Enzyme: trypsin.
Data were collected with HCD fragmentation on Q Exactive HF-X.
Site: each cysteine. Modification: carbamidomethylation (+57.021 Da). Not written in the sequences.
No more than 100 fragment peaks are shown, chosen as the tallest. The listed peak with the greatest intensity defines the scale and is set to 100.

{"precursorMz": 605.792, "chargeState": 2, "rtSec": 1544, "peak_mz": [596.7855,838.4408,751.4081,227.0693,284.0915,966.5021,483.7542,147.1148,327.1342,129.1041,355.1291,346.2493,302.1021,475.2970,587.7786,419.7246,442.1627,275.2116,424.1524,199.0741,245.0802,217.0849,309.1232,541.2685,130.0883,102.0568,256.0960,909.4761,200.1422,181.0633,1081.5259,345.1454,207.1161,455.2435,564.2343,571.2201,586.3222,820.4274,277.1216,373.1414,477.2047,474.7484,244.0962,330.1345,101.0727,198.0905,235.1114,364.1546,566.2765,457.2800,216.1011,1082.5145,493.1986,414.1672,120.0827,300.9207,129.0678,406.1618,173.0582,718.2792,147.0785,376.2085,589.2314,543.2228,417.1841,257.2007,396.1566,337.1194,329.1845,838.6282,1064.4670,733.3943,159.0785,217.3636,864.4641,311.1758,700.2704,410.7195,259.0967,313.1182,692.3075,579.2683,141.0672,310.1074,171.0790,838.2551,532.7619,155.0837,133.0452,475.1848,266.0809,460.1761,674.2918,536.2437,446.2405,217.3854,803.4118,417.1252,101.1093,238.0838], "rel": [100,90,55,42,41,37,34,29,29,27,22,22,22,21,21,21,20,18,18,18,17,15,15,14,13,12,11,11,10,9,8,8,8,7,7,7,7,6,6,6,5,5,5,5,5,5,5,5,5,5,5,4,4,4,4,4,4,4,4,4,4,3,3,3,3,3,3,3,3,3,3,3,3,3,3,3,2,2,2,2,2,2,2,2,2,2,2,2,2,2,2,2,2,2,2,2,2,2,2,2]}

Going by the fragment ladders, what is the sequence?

A precursor at m/z 605.792 with charge 2+ means a neutral mass of 1209.569 Da.

Series: y; read from: C-terminus; start: water plus a proton (19.018):
y1 147.1148: +128.0970 = K
y2 275.2116: +128.0968 = K
y3 346.2493: +71.0377 = A
y4 475.2970: +129.0477 = E
y6 751.4081: +276.1111 = a gap that may be E + F (this step gives no order)
y7 838.4408: +87.0327 = S
y8 909.4761: +71.0353 = A
y9 966.5021: +57.0260 = G
y10 1081.5259: +115.0238 = D
Interval from the last y ion to the full peptide (MH+): 129.05 = E

For the b series, read from the N-terminus and start from a proton (1.007):
b2 245.0802: +244.0729 = a gap that may be D + E, or M(+15.99) + P (this step gives no order)
b3 302.1021: +57.0219 = G
b4 373.1414: +71.0393 = A
b5 460.1761: +87.0347 = S
b ion 1064.4670: +604.2909 = residues left unassigned
Gap between the last b ion and the whole peptide (MH+, less water): 128.10 = K

Reading, N- to C-terminus: EDGAS{276.1111}EAKK (unresolved stretches are given as masses).

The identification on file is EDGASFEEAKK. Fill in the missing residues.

FE accounts for the 276.1111 gap (calc. 276.111).
The peptide's calculated mass is 1209.551 Da.

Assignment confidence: very high, 99%
Fragment assignments: 101.0727 [int GA-CO]; 101.1093 [immonium K]; 102.0568 [a1]; 120.0827 [immonium F]; 129.0678 [int GA]; 129.1041 [y1-H2O]; 130.0883 [y1-NH3]; 141.0672 [int AS-H2O]; 147.1148 [y1]; 159.0785 [int AS]; 173.0582 [int DG]; 198.0905 [int GAS-H2O]; 200.1422 [int AK]; 207.1161 [int SF-CO]; 216.1011 [int GAS]; 217.0849 [a2]; 227.0693 [b2-H2O]; 235.1114 [int SF]; 244.0962 [int DGA]; 245.0802 [b2]; 257.2007 [y2-H2O]; 259.0967 [int EE]; 275.2116 [y2]; 277.1216 [int FE]; 284.0915 [b3-H2O]; 302.1021 [b3]; 311.1758 [int EAK-H2O]; 329.1845 [int EAK]; 330.1345 [int EEA]; 345.1454 [a4]; 346.2493 [y3]; 355.1291 [b4-H2O]; 364.1546 [int SFE]; 373.1414 [b4]; 376.2085 [y6 2+]; 410.7195 [y7-H2O 2+]; 419.7246 [y7 2+]; 442.1627 [b5-H2O]; 446.2405 [y8-H2O 2+]; 455.2435 [y8 2+]; 457.2800 [y4-H2O]; 460.1761 [b5]; 474.7484 [y9-H2O 2+]; 475.2970 [y4]; 477.2047 [int FEEA]; 483.7542 [y9 2+]; 493.1986 [int SFEE]; 541.2685 [y10 2+]; 586.3222 [y5-H2O]; 589.2314 [b6-H2O]; 596.7855 [p-H2O 2+]; 718.2792 [b7-H2O]; 733.3943 [y6-H2O]; 751.4081 [y6]; 820.4274 [y7-H2O]; 838.4408 [y7]; 909.4761 [y8]; 966.5021 [y9]; 1064.4670 [b10]; 1081.5259 [y10]